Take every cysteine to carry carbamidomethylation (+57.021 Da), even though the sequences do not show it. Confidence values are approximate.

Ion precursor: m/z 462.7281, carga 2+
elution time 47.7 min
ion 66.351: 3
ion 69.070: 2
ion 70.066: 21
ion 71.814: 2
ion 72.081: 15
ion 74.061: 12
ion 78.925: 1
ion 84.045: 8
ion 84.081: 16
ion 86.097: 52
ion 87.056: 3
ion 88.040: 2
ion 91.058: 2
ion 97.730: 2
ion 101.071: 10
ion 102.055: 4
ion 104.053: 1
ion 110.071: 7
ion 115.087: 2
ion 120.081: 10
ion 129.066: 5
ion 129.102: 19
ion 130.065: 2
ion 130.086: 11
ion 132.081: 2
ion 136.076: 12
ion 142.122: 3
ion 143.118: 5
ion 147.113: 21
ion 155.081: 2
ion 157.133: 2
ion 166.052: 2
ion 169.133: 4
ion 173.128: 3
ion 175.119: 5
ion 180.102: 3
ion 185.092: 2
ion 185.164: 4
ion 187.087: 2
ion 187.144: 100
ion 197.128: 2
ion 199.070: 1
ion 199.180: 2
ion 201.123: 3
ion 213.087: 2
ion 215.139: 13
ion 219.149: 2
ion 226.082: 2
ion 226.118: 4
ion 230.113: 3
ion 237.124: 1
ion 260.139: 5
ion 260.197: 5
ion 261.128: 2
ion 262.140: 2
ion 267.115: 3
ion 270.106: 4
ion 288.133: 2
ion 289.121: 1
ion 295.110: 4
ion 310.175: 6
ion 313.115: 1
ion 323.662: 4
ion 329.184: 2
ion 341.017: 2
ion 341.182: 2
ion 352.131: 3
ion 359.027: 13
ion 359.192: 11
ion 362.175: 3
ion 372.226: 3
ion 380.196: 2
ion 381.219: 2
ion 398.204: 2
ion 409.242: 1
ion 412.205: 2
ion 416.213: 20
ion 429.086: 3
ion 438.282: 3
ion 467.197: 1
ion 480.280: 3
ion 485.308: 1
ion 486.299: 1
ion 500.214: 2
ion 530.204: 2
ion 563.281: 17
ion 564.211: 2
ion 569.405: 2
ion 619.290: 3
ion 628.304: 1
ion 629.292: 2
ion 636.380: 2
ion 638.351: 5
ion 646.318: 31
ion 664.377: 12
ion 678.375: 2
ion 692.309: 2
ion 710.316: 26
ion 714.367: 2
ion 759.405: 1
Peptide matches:
1) TIM[Oxidation]FGPDK - confident
Mods: oxidation on M3
Monoisotopic mass: 923.4423 Da
Error: -0.7 ppm
Matched intensity: 65%
Measured neutral mass: 923.442 Da
Cleavage: one end was not made by the enzyme
Order not fixed by the main ion series: none
Interpreted peaks: [(70.066, "imm(P)"), (74.061, "a(1)"), (84.081, "imm(K-NH3)"), (86.097, "imm(L/I)"), (88.040, "imm(D)"), (104.053, "imm(M)"), (120.081, "imm(F)"), (129.102, "y(1)-H2O"), (130.086, "y(1)-NH3"), (147.113, "y(1)"), (155.081, "int GP"), (185.092, "int PD-CO"), (187.144, "a(2)"), (197.128, "b(2)-H2O"), (213.087, "int PD"), (215.139, "b(2)"), (261.128, "int IM[Oxidation]"), (262.140, "y(2)"), (267.115, "int M[Oxidation]F-CO"), (270.106, "int GPD"), (295.110, "int M[Oxidation]F"), (341.182, "y(3)-H2O"), (352.131, "int M[Oxidation]FG"), (359.192, "y(3)"), (362.175, "b(3)"), (398.204, "y(4)-H2O"), (412.205, "y(7)(2+)"), (416.213, "y(4)"), (563.281, "y(5)"), (646.318, "y(6)-CH4SO"), (692.309, "y(6)-H2O"), (710.316, "y(6)"), (759.405, "y(7)-CH4SO")]

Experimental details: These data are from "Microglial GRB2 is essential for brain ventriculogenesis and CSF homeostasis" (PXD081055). The sample was sourced from Mus musculus. Experimental condition: material: whole brain; genotype: microglia-specific Grb2 knockout (Cx3cr1-Cre Grb2 fl/fl); health: hydrocephalus. Cleavage enzyme: trypsin. Tandem mass spectra were obtained on Q Exactive Plus by means of HCD fragmentation.